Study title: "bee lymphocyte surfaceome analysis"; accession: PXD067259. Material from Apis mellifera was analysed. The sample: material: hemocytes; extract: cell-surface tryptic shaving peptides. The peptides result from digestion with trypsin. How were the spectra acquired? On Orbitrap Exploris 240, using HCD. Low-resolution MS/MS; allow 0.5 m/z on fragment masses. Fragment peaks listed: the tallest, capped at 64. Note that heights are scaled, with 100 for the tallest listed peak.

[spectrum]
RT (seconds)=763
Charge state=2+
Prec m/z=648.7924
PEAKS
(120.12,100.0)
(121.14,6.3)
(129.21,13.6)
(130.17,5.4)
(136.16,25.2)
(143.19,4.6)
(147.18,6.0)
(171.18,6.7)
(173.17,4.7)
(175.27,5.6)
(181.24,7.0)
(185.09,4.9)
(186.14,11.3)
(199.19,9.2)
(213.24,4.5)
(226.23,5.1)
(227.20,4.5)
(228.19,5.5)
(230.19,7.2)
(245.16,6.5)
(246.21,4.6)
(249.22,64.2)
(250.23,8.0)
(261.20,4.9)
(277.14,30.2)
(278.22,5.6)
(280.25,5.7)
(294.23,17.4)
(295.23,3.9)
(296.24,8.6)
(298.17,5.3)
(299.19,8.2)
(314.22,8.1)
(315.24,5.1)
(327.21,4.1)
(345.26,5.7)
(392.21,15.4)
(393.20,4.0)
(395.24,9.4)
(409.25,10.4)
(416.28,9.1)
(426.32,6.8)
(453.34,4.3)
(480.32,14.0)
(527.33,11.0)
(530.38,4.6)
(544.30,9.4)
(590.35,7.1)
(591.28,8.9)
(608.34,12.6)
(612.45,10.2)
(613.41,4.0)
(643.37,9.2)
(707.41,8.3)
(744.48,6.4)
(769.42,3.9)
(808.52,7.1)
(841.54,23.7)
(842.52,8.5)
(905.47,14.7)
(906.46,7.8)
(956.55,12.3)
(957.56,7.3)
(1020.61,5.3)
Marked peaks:
y1 147.18
y2 294.23
y3 409.25
y4 480.32
y5 608.34
y6 707.41
y7 808.52
y8 905.47
y8^2+ 453.34
y9 1020.61
b2 277.14
b3 392.21
y1-H2O 129.21
y5-NH3 591.28
a2 249.22
b3 M+1 393.20
y8 M+1 906.46
Sequence: FEDPTVQADM(ox)K
Confidence: 99%
Error: -0.1 ppm
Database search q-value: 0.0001
Protein's organism: Apis mellifera
Order not shown by the fragments: F1-E2